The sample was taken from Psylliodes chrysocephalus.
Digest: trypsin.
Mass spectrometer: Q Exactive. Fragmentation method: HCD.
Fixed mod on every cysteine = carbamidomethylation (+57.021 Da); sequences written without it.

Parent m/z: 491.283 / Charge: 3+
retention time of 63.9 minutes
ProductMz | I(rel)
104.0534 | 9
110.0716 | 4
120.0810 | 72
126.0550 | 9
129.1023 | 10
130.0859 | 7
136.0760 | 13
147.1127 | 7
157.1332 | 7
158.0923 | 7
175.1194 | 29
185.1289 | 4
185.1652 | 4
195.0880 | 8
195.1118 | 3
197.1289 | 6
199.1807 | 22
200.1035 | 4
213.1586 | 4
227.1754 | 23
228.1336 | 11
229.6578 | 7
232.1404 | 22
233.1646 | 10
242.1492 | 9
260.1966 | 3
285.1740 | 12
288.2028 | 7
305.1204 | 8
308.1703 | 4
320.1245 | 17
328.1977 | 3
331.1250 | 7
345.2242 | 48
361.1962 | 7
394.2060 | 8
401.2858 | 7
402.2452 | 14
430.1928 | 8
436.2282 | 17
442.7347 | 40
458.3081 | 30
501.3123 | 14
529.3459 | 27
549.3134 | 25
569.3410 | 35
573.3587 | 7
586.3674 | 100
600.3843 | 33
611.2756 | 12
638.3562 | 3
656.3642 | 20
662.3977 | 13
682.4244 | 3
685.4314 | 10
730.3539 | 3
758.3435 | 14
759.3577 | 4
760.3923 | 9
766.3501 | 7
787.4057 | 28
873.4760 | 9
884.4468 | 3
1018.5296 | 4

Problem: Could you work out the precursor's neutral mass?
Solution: Subtract 1.00728 from the m/z and multiply the result by 3: 1470.827 Da.

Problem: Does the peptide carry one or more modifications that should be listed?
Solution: None.

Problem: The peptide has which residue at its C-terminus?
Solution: Arginine (R)

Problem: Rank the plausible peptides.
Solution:
1) ILVQSDMVGAIIGR (confidence 99%)

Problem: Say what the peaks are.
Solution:
ion	m/z
y1	175.12
y2	232.14
y3	345.22
y4	458.31
y4++	229.66
y5	529.35
y6	586.37
y7	685.43
y10	1018.53
b2	227.18
b6	656.36
b7	787.41
y1-NH3	158.09
y3-NH3	328.20
y6-NH3	569.34
y6-NH3++	285.17
b6-H2O	638.36
a2	199.18
int. AI-CO	157.13
int. AI	185.13
int. LV-CO	185.17
int. LV	213.16
int. VQ	228.13
int. GAI	242.15
int. QSD	331.13
int. VQSD	430.19
M immonium	104.05

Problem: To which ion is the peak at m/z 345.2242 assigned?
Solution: You are looking at y3 at m/z 345.2242, which corresponds to the last 3 residues (IGR), charge 1+.

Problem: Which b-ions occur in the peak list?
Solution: b2, b6 and b7.